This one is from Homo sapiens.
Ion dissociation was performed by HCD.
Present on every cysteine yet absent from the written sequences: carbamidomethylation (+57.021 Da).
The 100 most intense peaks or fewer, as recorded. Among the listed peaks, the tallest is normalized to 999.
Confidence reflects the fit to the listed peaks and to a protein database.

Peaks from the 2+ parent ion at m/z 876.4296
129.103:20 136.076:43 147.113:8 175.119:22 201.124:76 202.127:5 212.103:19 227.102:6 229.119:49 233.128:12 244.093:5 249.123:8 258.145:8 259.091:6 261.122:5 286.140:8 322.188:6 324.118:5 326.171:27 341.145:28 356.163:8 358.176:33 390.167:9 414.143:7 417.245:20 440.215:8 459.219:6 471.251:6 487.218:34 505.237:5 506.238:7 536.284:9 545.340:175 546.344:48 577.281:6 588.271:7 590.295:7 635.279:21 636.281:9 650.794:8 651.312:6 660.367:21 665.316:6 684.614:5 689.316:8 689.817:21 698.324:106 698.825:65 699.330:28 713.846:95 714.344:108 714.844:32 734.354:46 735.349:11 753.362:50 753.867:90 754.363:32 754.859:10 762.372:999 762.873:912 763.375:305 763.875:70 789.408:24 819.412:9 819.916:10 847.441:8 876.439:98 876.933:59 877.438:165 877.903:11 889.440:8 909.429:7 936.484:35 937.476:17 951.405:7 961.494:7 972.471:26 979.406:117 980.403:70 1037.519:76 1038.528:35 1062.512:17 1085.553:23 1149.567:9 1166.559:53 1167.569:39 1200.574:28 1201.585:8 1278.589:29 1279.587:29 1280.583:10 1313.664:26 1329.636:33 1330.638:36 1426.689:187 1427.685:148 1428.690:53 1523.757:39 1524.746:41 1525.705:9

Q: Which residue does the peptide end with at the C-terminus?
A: It is lysine (K).

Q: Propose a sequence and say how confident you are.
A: DLPPYETFEDLREK
P(correct): 99%
Not ruled out: nothing close

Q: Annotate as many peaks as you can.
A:
129.10 → y1-H2O
136.08 → Y immonium
147.11 → y1
201.12 → a2
202.13 → a2+i
229.12 → b2
233.13 → internal PY-CO
249.12 → internal TF
258.15 → y2-H2O
261.12 → internal PY
326.17 → b3
358.18 → internal PPY
390.17 → internal PYE
487.22 → internal PPYE
545.34 → y4
546.34 → y4+i
660.37 → y5
665.32 → y10^2
713.85 → y11^2
714.34 → y11^2+i
714.84 → y11^2+2i
753.36 → y12-H2O^2
753.87 → y12-NH3^2
754.36 → y12-NH3^2+i
754.86 → y12-NH3^2+2i
762.37 → y12^2
762.87 → y12^2+i
763.38 → y12^2+2i
763.88 → y12^2+3i
789.41 → y6
936.48 → y7
1037.52 → y8
1038.53 → y8+i
1166.56 → y9
1167.57 → y9+i
1329.64 → y10
1330.64 → y10+i
1426.69 → y11
1427.69 → y11+i
1428.69 → y11+2i
1523.76 → y12

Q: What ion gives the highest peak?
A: The ion y12^2 gives the peak at m/z 762.372; it corresponds to the last 12 residues (PPYETFEDLREK), charge 2+.

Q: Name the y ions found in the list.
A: y1, y4, y5, y6, y7, y8, y9, y10, y11 and y12.